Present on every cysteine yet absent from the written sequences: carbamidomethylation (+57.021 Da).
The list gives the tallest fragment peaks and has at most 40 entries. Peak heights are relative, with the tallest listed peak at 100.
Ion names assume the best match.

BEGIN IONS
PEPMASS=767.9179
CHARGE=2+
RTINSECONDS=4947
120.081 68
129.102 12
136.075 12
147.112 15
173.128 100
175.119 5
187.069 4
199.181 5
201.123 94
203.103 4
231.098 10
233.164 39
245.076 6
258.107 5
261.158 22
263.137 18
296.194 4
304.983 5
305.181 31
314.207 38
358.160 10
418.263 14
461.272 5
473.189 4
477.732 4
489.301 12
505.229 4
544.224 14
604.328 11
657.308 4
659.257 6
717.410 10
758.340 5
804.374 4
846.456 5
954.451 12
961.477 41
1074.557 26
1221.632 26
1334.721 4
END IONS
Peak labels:
- 147.11: y1
- 305.18: y3
- 418.26: y4
- 489.30: y5
- 604.33: y6
- 717.41: y7
- 846.46: y8
- 961.48: y9
- 1074.56: y10
- 1221.63: y11
- 1334.72: y12
- 201.12: b2
- 314.21: b3
- 461.27: b4
- 129.10: y1-H2O
- 296.19: b3-H2O
- 173.13: a2
- 187.07: internal DA
- 233.16: internal IF-CO
- 245.08: internal DE
- 261.16: internal IF
- 358.16: internal IDE
- 473.19: internal DELD
- 505.23: internal FIDE
- 120.08: immonium F
Proposed peptide: SIIFIDELDAIGTK 99%
Modifications: none
Monoisotopic mass: 1533.8290 Da
Error: -5.1 ppm
Explained intensity: 84%
Backbone bonds with an ion: 11 of 13
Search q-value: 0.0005
From protein: 26S proteasome regulatory subunit 6A (Psmc3, O88685)
Position in protein: 284-297
Species: Mus musculus
Precursor neutral mass: 1533.821 Da
Order taken from the database: S1-I2, G12-T13

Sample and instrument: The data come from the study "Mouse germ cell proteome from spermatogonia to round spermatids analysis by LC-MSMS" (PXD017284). The material is from Mus musculus. Experimental condition: material: male germ cells; fraction: fraction 2. Peptides were produced with trypsin as the protease. Instrument and fragmentation method: Q Exactive HF, HCD.